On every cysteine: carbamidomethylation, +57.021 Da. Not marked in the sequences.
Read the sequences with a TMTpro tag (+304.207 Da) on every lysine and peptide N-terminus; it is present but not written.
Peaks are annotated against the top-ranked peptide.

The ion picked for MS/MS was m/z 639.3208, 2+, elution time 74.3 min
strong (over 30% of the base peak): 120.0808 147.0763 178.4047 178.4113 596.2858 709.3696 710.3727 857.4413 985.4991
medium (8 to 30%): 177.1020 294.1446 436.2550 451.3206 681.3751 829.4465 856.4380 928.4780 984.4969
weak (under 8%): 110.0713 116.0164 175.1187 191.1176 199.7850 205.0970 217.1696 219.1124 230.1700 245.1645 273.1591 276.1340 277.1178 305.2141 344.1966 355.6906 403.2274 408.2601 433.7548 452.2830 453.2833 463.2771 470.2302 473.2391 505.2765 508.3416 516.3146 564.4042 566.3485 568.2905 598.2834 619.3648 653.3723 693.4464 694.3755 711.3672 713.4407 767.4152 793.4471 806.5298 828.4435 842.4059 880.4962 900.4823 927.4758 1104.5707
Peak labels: y1 = 147.08, y2 = 294.14, b1 = 436.26, b2 = 596.29, b3 = 709.37, b4 = 856.44, b5 = 927.48, b6 = 984.50, y2-H2O = 276.13, y2-NH3 = 277.12, a1 = 408.26, a2 = 568.29, a3 = 681.38, a4 = 828.44, internal GF-CO = 177.10, internal FA-CO = 191.12, internal GF = 205.10, internal FA = 219.11, imm(F) = 120.08, whole tag = 305.21
Rank 1: MCLFAGFQ (99%)
Modified residues: only the fixed ones | Elemental formula: C52[13C]7H89N11[15N]2O14S2 | Calculated monoisotopic mass: 1276.6269 Da | Backbone bonds with an ion: 7 of 7 | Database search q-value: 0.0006 | Protein: Heterogeneous nuclear ribonucleoprotein U (HNRNPU, Q00839) | Position in protein: 593-600 | Protein's organism: Homo sapiens | Measured neutral mass: 1276.627 Da | Stretches of unproven order: none

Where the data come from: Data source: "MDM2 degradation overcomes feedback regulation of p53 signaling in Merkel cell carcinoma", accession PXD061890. organism=Homo sapiens. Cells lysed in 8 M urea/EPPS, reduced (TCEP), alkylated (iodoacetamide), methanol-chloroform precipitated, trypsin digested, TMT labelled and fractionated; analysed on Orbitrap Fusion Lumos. The sample was digested using trypsin. Acquired on Orbitrap Fusion Lumos with HCD.